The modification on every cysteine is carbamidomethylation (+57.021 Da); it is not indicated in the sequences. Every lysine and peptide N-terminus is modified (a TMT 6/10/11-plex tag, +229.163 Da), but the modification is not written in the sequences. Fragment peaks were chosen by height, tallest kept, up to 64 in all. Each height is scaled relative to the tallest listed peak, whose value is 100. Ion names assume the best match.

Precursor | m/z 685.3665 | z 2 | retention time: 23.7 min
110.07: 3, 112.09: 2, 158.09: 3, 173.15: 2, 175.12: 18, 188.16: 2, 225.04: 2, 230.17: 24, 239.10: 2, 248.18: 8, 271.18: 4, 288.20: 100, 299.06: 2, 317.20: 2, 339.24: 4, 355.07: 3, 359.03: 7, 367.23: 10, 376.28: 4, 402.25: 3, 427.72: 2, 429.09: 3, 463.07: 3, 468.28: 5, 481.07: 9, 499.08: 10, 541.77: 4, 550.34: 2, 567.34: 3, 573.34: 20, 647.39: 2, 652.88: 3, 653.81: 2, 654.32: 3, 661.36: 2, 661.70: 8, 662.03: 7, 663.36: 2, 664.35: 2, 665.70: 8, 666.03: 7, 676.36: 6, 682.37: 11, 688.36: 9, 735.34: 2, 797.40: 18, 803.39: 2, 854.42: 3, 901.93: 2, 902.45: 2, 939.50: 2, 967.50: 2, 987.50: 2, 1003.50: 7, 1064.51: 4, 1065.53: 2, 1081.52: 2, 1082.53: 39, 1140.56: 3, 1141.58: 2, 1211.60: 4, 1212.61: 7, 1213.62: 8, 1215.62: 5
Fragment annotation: 175.12 -> y1 +R, 288.20 -> y2 +I, 573.34 -> y5 +GLD, 688.36 -> y6 +D, 803.39 -> y7 +D, 902.45 -> y8 +V, 1003.50 -> y9 +T, 367.23 -> b1 +H, 468.28 -> b2 +T, 567.34 -> b3 +V, 682.37 -> b4 +D, 797.40 -> b5 +D, 854.42 -> b6 +G, 427.72 -> b6^2, 967.50 -> b7 +L, 1082.53 -> b8 +D, 541.77 -> b8^2, 158.09 -> y1-NH3, 271.18 -> y2-NH3, 664.35 -> b4-H2O, 339.24 -> a1, 676.36 -> precursor-H2O^2, 110.07 -> imm H, 112.09 -> imm R-NH3, 230.17 -> cleaved tag
First choice: HTVDDGLDIR, probability 99%
Mods: only the fixed ones
Formula: C55[13C]4H97N16[15N]O20
Calculated mass: 1368.7200 Da
Error: -1.2 ppm
Intensity explained: 67%
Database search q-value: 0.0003
Protein match: Cullin-associated NEDD8-dissociated protein 1 (Cand1, Q6ZQ38)
Order not shown by the fragments: none

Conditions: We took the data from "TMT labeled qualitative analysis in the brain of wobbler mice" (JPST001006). Taxon: Mus musculus. Brain proteins digested, TMT-labelled, pooled, high-pH reversed-phase fractionated; LC-MS/MS on Q Exactive. The sample: material: brain; tmt mix: wobbler and wild type; fraction: 12. Protease used: trypsin. The mass spectrometer was Q Exactive.